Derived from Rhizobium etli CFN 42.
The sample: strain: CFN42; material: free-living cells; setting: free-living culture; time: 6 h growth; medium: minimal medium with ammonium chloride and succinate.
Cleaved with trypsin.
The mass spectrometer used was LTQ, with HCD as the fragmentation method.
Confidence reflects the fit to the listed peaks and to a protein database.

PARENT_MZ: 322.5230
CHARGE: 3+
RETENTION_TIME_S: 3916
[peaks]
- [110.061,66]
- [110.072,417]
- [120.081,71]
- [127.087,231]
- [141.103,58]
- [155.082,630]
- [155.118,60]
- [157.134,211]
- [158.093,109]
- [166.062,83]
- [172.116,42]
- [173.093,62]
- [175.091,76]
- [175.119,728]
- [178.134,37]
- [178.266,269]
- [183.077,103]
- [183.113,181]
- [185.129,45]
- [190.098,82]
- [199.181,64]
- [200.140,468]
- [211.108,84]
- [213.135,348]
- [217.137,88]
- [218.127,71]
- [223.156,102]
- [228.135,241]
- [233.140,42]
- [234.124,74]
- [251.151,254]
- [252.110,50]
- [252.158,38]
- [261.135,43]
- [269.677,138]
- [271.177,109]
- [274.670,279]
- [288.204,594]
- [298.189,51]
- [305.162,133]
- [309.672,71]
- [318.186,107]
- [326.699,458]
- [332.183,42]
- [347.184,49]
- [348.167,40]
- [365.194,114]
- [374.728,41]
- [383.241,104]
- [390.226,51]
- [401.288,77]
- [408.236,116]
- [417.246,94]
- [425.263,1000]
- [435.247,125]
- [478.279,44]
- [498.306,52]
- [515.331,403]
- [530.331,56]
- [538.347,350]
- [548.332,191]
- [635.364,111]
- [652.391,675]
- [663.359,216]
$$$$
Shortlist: {"EALNIHLR": "very strong"}
Theoretical neutral mass: 964.5454 Da
Error: +1.8 ppm
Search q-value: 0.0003
Protein: D-lactate dehydrogenase (cytochrome) (dld, Q2K6G3)
Protein positions: 128-135
Neutral mass: 964.547 Da
Order taken from the database: E1-A2
Assigned peaks:
110.072 → H immonium
157.134 → internal-AL-CO
158.093 → y1-NH3
173.093 → a2
175.119 → y1
183.077 → b2-H2O
185.129 → internal-AL
200.140 → internal-LN-CO
213.135 → y3²⁺
223.156 → internal-IH-CO
228.135 → internal-LN
251.151 → internal-IH
269.677 → y4²⁺
271.177 → y2-NH3
288.204 → y2
318.186 → y5-NH3²⁺
326.699 → y5²⁺
365.194 → internal-NIH
374.728 → y6-NH3²⁺
383.241 → y6²⁺
408.236 → y3-NH3
425.263 → y3
478.279 → internal-LNIH
538.347 → y4
635.364 → y5-NH3
652.391 → y5